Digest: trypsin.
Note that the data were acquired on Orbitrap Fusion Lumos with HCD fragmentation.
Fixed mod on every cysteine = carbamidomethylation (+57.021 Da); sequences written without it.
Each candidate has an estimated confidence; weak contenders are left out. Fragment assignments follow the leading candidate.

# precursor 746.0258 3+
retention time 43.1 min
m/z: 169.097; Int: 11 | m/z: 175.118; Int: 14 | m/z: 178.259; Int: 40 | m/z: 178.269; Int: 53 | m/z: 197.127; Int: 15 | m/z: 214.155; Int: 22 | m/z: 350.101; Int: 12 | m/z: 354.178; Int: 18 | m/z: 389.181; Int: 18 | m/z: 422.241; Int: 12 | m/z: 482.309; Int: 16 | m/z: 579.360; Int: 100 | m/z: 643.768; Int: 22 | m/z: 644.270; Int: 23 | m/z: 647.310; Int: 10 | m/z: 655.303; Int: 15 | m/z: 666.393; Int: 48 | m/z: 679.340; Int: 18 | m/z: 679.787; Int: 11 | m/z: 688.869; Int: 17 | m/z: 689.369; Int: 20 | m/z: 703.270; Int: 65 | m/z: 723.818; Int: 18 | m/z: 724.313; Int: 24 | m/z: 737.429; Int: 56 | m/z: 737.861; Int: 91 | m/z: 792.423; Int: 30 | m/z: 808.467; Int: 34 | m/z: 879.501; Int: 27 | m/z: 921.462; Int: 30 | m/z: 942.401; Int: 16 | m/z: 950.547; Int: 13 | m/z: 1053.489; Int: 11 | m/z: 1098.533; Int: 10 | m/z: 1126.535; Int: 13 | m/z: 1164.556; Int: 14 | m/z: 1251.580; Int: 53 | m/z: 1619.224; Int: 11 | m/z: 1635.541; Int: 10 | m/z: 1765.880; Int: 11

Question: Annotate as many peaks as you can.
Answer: 175.118 -> y1 +R; 482.309 -> y4 +PPL; 579.360 -> y5 +P; 666.393 -> y6 +S; 737.429 -> y7 +A; 808.467 -> y8 +A; 879.501 -> y9 +A; 950.547 -> y10 +A; 350.101 -> b3 +M[+15.9949]SD; 703.270 -> b6 +PQQ; 942.401 -> b9 +PAA; 354.178 -> internal PQQ

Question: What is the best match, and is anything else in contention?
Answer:
- M[+15.9949]SDPQQPAASEGAAAAASPPPLR | 99%

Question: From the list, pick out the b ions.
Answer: b3, b6 and b9.

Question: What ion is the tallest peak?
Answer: The peak at m/z 579.360 is the ion y5, which here means the last 5 residues (PPPLR), charge 1+.